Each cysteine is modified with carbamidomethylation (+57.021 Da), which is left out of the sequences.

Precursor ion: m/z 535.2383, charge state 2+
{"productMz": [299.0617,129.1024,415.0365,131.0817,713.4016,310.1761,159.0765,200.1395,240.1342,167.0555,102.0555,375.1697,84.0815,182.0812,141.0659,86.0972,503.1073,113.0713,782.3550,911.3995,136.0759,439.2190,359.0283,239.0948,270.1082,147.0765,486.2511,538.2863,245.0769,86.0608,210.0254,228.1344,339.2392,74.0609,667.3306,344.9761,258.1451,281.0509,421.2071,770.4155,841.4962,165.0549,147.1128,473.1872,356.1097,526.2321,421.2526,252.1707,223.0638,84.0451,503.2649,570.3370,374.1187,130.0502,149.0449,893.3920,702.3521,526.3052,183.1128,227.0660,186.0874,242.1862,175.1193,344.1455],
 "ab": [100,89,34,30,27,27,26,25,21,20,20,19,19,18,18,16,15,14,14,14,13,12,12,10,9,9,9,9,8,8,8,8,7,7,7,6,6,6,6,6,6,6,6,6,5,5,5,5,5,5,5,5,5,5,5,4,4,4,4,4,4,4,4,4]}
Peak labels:
ion	m/z
y1 +Y	182.0812
y2 +K	310.1761
y3 +E	439.2190
y4 +V	538.2863
y5 +E	667.3306
y6 +D	782.3550
y7 +E	911.3995
b2 +GT	159.0765
y3-H2O	421.2071
y7-H2O	893.3920
b2-H2O	141.0659
b3-H2O	270.1082
a2	131.0817
parent-H2O^2+	526.2321
DEV internal	344.1455
EDE-H2O internal	356.1097
EDE internal	374.1187
EDEV internal	473.1872
imm. T	74.0609
imm. E-H2O	84.0451
imm. K-NH3	84.0815
imm. E	102.0555
imm. Y	136.0759
Interpretation: GTEDEVEKY
Assignment confidence: 99%
Error: +0.9 ppm | Intensity explained: 33% | Backbone bonds with an ion: 7 of 8 | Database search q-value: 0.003 | Protein's organism: Homo sapiens | Precursor neutral mass: 1068.462 Da | Peptide ends: one end was not made by the enzyme

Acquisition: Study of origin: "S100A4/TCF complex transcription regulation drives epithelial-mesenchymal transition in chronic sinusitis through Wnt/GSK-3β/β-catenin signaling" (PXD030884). Source species: Homo sapiens. Enzyme: trypsin. Fragmentation by HCD; spectra measured on Q Exactive HF.